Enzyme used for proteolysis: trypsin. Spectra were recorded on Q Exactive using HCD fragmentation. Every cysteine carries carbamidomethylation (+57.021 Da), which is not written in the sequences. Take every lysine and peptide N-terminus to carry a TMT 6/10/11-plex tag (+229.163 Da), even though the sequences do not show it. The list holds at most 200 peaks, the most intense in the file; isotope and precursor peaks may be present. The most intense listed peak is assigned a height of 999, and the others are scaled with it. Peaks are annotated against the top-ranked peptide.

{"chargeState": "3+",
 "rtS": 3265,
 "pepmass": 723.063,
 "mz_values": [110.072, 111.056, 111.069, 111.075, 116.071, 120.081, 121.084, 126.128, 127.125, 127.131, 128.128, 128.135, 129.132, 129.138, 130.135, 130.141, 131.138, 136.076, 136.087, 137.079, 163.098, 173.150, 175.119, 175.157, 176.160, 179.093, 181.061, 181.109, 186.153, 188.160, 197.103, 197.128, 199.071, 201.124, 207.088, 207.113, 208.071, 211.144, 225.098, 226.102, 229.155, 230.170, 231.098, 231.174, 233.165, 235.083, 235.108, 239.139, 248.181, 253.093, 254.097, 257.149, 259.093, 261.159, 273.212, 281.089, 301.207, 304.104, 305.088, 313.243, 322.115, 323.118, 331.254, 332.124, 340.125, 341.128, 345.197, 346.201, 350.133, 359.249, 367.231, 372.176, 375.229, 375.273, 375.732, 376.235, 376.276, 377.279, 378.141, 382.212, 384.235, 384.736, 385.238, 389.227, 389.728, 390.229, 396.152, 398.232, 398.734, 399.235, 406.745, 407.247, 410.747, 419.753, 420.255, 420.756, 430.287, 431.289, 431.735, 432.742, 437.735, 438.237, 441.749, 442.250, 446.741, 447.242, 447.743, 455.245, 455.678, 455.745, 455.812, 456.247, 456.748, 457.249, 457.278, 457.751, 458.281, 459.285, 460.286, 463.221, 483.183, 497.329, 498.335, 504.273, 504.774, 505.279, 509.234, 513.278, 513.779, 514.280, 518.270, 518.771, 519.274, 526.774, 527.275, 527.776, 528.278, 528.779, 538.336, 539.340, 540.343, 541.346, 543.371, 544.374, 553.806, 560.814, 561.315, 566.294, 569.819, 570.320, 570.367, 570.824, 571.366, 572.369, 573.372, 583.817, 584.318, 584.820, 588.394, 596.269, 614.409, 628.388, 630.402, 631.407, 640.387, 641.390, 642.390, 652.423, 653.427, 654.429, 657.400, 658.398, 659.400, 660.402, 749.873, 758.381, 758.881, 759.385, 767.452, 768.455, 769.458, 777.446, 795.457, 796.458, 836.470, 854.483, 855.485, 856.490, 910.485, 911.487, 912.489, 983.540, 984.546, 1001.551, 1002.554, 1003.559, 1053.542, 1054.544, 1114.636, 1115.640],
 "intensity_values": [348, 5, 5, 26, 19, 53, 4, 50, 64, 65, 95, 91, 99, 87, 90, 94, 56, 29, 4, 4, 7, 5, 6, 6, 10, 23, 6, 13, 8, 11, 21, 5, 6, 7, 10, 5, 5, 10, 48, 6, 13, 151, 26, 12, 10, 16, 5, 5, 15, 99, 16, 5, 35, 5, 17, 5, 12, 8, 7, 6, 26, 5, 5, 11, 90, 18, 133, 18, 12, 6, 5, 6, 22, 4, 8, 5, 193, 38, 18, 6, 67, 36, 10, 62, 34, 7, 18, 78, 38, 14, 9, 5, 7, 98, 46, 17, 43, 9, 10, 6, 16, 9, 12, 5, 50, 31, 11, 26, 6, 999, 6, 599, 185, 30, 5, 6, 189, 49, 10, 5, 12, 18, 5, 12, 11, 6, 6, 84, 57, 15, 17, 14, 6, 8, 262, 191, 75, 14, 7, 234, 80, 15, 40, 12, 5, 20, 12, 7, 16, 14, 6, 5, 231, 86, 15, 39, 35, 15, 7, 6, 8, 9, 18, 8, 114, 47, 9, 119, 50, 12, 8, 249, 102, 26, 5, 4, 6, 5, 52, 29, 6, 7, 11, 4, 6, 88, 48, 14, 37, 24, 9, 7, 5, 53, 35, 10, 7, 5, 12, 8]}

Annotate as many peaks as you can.
110.07 = imm. H; 111.08 = imm. H iso1; 120.08 = imm. F; 121.08 = imm. F iso1; 126.13 = reporter; 127.13 = reporter; 127.13 = reporter; 128.13 = reporter; 128.14 = reporter; 129.13 = reporter; 129.14 = reporter; 130.14 = reporter; 130.14 = reporter; 131.14 = reporter; 136.08 = imm. Y; 137.08 = imm. Y iso1; 197.10 = int SH-CO; 201.12 = int IS; 207.09 = int SH-H2O; 207.11 = int FS-CO; 225.10 = int SH; 226.10 = int SH iso1; 229.16 = int E[+14.0157]L-CO; 230.17 = tag ion; 231.10 = int DE[+14.0157]-CO; 231.17 = tag ion iso1; 233.17 = int LF-CO; 235.11 = int FS; 239.14 = int E[+14.0157]L-H2O; 253.09 = int HD; 254.10 = int HD iso1; 257.15 = int E[+14.0157]L; 259.09 = int DE[+14.0157]; 261.16 = int LF; 322.12 = int SHD-H2O; 323.12 = int SHD-H2O iso1; 332.12 = int FSD-H2O; 340.13 = int SHD; 341.13 = int SHD iso1; 345.20 = b1; 346.20 = b1 iso1; 350.13 = int FSD; 359.25 = y1-NH3; 372.18 = int DE[+14.0157]L; 376.28 = y1; 377.28 = y1 iso1; 378.14 = int HDE[+14.0157]-H2O; 389.23 = b5-H2O(2+); 389.73 = b5-H2O(2+) iso1; 390.23 = b5-H2O(2+) iso2; 396.15 = int HDE[+14.0157]; 398.23 = b5(2+); 398.73 = b5(2+) iso1; 399.24 = b5(2+) iso2; 430.29 = a2; 431.29 = a2 iso1; 446.74 = b6-H2O(2+); 447.24 = b6-H2O(2+) iso1; 447.74 = b6-H2O(2+) iso2; 455.75 = b6(2+); 456.25 = b6(2+) iso1; 456.75 = b6(2+) iso2; 457.25 = b6(2+) iso3; 458.28 = b2; 459.29 = b2 iso1; 460.29 = b2 iso2; 463.22 = int LFSD; 483.18 = int SHDE[+14.0157]; 509.23 = int HDE[+14.0157]L; 518.27 = b7-H2O(2+); 518.77 = b7-H2O(2+) iso1; 519.27 = b7-H2O(2+) iso2; 527.28 = b7(2+); 527.78 = b7(2+) iso1; 528.28 = b7(2+) iso2; 528.78 = b7(2+) iso3; 539.34 = y2; 540.34 = y2 iso1; 541.35 = y2 iso2; 543.37 = a3; 544.37 = a3 iso1; 571.37 = b3; 572.37 = b3 iso1; 573.37 = b3 iso2; 583.82 = b8(2+); 584.32 = b8(2+) iso1; 584.82 = b8(2+) iso2; 630.40 = a4; 631.41 = a4 iso1; 640.39 = b4-H2O; 641.39 = b4-H2O iso1; 642.39 = b4-H2O iso2; 652.42 = y3; 653.43 = y3 iso1; 654.43 = y3 iso2; 658.40 = b4; 659.40 = b4 iso1; 660.40 = b4 iso2; 758.38 = b11(2+); 758.88 = b11(2+) iso1; 759.39 = b11(2+) iso2; 767.45 = y4; 768.46 = y4 iso1; 769.46 = y4 iso2; 777.45 = b5-H2O; 795.46 = b5; 796.46 = b5 iso1; 836.47 = y5-H2O; 854.48 = y5; 855.49 = y5 iso1; 856.49 = y5 iso2; 910.49 = b6; 911.49 = b6 iso1; 912.49 = b6 iso2; 983.54 = y6-H2O; 984.55 = y6-H2O iso1; 1001.55 = y6; 1002.55 = y6 iso1; 1003.56 = y6 iso2; 1053.54 = b7; 1054.54 = b7 iso1; 1114.64 = y7; 1115.64 = y7 iso1

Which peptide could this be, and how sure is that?
DLISHDE[+14.0157]LFSDIYK (strong, 90%)

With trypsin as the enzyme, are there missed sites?
No site was missed.

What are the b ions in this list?
b1, b2, b3, b4, b5, b6, b7, b8 and b11.